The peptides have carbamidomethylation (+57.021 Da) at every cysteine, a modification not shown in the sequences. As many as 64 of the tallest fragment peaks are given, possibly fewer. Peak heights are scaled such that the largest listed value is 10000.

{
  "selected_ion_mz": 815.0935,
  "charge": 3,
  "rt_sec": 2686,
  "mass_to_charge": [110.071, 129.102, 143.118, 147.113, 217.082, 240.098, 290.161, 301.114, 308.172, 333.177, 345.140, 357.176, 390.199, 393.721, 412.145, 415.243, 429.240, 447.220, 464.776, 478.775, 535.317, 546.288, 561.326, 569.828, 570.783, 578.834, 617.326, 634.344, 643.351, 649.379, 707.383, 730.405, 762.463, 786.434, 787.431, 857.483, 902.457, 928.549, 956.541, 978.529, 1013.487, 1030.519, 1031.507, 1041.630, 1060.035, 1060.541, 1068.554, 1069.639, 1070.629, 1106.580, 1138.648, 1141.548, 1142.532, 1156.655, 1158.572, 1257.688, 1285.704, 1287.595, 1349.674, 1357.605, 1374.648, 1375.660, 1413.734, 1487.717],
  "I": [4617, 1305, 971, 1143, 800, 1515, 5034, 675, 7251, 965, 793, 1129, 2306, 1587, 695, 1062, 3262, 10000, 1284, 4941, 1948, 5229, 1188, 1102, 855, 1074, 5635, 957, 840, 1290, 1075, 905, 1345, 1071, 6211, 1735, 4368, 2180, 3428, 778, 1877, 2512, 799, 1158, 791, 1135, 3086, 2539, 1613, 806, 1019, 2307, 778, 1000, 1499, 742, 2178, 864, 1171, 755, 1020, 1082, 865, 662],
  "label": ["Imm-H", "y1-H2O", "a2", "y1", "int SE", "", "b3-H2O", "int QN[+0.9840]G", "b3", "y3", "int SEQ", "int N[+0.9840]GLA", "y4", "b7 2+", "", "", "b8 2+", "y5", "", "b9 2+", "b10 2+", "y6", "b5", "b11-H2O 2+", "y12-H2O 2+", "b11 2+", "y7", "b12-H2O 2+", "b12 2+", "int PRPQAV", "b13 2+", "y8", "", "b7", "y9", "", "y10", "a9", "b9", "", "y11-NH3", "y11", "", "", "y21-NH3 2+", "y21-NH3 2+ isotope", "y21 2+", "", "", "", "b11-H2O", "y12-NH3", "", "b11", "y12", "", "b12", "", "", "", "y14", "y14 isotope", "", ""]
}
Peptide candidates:
1. GLHPRPQAVLSEQQN[+0.9840]GLAVGGGEK: 99%
Modifications: deamidation on N15; Theoretical neutral mass: 2442.2615 Da; Source protein: Solute carrier family 38 member 10 (SLC38A10, Q9HBR0); Protein positions: 602-625; Taxon: Homo sapiens; Measured neutral mass: 2442.259 Da

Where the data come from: The material is from Homo sapiens. The sample: clinical group: histologically normal; time: adult; material: testis; extract: basic reversed-phase peptide fractionation; method: basic reversed-phase fractionation, LTQ Orbitrap Elite; fraction: 07. The peptides result from digestion with trypsin. Peptide fragmentation: HCD.